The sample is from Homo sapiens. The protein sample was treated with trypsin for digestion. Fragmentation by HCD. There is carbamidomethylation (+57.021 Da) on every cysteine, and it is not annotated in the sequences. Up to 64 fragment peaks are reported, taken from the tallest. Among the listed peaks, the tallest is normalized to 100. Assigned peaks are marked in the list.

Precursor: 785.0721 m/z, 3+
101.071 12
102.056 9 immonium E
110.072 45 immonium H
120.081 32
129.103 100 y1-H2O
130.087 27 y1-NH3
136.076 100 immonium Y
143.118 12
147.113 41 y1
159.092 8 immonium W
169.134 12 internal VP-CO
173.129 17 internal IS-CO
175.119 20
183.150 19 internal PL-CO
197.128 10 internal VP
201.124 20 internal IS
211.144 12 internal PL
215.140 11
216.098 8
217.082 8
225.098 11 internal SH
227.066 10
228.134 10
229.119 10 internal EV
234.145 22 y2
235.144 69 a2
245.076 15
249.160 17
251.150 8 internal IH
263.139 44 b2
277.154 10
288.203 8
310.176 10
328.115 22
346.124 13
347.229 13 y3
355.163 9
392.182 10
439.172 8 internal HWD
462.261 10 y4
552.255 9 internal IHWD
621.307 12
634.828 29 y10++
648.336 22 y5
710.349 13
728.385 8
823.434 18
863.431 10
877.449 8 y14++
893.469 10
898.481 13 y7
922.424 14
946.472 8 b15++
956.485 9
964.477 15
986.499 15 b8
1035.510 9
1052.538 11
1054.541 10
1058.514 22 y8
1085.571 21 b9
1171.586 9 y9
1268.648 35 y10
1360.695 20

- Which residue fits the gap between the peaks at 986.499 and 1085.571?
  Spacing 99.072 -> valine (V), residue mass 99.068.

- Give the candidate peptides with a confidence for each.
  YVISHKEEVPLCIHWDISK (prob. 0.99)

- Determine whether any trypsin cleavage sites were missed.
  1 left uncut: after K6.